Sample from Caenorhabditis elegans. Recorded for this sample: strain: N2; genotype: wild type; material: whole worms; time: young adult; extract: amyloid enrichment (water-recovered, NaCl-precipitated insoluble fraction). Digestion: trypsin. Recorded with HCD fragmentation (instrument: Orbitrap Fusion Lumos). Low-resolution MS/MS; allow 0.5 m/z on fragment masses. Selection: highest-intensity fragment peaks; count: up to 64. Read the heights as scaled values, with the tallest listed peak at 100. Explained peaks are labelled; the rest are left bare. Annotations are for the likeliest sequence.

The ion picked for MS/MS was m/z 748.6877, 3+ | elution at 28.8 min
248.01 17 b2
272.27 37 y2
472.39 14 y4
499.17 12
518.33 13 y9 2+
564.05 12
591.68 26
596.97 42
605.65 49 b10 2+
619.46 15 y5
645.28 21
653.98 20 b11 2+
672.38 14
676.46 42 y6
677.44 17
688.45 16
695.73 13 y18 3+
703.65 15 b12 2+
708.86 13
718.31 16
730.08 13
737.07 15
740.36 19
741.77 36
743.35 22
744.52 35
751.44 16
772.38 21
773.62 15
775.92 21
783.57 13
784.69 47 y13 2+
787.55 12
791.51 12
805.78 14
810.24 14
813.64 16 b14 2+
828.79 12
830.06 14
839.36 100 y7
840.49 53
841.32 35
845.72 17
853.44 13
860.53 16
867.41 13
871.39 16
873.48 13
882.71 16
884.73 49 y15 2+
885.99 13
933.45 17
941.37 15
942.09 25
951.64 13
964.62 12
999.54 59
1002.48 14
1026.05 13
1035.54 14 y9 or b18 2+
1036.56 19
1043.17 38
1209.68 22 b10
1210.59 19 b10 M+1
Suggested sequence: C(+57.02)SDNSLYRVNPVYGFAEPR, probability 99%
Modified residues: carbamidomethylation on C1
Chemical formula: C98H146N28O31S
Calculated monoisotopic mass: 2243.0430 Da
Mass error: -0.7 ppm
Matched intensity: 35%
Precursor neutral mass: 2243.041 Da
Stretches of unproven order: D3-N4, S5-L6, Y7-N10, A16-E17, P18-R19